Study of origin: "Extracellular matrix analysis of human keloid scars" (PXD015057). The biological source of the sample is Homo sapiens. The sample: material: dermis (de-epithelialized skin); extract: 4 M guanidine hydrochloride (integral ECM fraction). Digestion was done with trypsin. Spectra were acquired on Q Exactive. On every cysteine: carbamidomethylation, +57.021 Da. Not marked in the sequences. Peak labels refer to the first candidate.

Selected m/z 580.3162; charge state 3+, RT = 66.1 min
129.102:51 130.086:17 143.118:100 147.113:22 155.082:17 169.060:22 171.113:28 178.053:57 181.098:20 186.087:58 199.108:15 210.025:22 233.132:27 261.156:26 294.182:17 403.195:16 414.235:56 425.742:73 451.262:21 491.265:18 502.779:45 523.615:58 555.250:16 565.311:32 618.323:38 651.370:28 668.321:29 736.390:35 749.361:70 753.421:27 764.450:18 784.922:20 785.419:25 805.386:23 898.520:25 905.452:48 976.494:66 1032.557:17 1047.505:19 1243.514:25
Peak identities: -
What it could be: no confident match
Measured neutral mass: 1737.927 Da